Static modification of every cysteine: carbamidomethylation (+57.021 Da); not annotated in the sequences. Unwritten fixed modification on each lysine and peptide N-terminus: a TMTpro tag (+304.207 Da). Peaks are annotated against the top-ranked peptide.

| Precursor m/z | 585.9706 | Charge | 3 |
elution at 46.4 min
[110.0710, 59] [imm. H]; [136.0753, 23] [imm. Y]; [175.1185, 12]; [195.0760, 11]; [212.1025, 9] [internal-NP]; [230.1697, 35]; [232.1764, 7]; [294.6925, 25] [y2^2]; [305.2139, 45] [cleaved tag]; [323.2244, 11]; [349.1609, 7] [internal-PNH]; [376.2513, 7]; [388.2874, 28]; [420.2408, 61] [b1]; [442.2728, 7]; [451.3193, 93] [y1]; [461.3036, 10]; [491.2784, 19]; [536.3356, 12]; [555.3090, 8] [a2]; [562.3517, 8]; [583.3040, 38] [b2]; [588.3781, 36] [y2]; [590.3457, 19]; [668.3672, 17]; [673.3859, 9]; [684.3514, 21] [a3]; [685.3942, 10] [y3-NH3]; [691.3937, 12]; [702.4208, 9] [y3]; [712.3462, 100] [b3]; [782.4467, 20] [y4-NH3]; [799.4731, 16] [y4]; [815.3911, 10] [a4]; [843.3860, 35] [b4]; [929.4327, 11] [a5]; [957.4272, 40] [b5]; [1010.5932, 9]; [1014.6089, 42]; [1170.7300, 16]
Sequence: DYEMNPNHK (99%)
Calculated mass: 1754.8907 Da
Precursor error: -0.4 ppm
Cleavages seen: 8 of 8
Species: Mus musculus
Precursor neutral mass: 1754.890 Da
Residues whose order the peaks leave open: none

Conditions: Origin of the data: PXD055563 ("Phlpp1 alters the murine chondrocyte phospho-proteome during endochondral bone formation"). Organism: Mus musculus. Experimental condition: material: chondrocytes; extract: total protein (unenriched); fraction: 10. Digestion was done with trypsin. Instrument for these spectra: Orbitrap Fusion Lumos.